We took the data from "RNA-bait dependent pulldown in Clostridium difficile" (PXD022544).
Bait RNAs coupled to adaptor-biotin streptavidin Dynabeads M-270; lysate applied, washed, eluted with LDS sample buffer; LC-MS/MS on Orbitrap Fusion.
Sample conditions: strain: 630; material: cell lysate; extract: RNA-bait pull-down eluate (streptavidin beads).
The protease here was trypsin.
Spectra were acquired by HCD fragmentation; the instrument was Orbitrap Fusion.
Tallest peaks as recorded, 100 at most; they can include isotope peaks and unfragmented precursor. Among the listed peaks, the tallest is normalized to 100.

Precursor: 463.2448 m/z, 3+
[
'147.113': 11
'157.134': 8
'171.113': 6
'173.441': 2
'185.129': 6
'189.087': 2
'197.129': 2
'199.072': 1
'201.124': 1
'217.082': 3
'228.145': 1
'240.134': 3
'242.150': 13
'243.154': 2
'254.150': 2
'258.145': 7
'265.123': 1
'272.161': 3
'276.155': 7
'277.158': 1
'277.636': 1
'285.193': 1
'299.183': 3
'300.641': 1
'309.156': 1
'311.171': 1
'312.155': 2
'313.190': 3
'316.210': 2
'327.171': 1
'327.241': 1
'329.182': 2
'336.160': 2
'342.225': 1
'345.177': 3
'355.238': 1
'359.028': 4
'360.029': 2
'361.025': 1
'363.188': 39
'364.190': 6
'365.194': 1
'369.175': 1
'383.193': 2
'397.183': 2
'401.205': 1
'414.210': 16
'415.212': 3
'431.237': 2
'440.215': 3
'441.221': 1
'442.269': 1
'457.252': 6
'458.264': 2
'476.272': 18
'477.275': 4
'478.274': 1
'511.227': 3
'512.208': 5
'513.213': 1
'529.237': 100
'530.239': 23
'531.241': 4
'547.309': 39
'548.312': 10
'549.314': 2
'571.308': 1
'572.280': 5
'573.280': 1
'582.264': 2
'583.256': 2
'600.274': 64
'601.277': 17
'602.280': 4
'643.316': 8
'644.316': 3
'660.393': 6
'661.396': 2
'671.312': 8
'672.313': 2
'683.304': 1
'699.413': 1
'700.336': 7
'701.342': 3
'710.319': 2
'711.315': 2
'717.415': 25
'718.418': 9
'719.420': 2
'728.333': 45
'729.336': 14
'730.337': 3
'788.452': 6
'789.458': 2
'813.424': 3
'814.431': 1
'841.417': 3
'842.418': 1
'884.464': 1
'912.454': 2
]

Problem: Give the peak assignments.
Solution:
147.113 y1
276.155 y2
363.188 y3
476.272 y4
547.309 y5
660.393 y6
717.415 y7
788.452 y8
228.145 b2
299.183 b3
414.210 b4
529.237 b5
265.123 b5 2+
600.274 b6
300.641 b6 2+
671.312 b7
336.160 b7 2+
728.333 b8
841.417 b9
912.454 b10
258.145 y2-H2O
345.177 y3-H2O
458.264 y4-H2O
572.280 y12-NH3 2+
397.183 b4-NH3
511.227 b5-H2O
512.208 b5-NH3
582.264 b6-H2O
710.319 b8-H2O
643.316 a7
700.336 a8
813.424 a9
884.464 a10
157.134 LA-CO internal
171.113 GL internal
185.129 LA internal
189.087 SE-CO internal
199.072 SE-H2O internal
201.124 IS internal
217.082 SE internal
242.150 AGL internal
254.150 AIS-H2O internal
272.161 AIS internal
313.190 AAGL internal
401.205 AISE internal
243.154 AGL internal 13C
277.158 y2 13C
364.190 y3 13C
365.194 y3 13C2
415.212 b4 13C
477.275 y4 13C
478.274 y4 13C2
513.213 b5-NH3 13C
530.239 b5 13C
531.241 b5 13C2
548.312 y5 13C
549.314 y5 13C2
601.277 b6 13C
602.280 b6 13C2
644.316 a7 13C
661.396 y6 13C
672.313 b7 13C
701.342 a8 13C
718.418 y7 13C
719.420 y7 13C2
729.336 b8 13C
730.337 b8 13C2
789.458 y8 13C
814.431 a9 13C
842.418 b9 13C

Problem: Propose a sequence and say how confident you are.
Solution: RAADDAAGLAISEK, 0.99

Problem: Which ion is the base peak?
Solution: The signal at m/z 529.237 is annotated b5: the first 5 residues (RAADD), charge 1+.

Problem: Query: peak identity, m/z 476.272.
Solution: m/z 476.272 is y4: the last 4 residues (ISEK), charge 1+.

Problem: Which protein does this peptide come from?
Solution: Flagellin (fliC, Q18CX7), residues 38 to 51.

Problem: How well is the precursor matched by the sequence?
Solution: The error is +1.6 ppm, given a calculated m/z of 463.2440.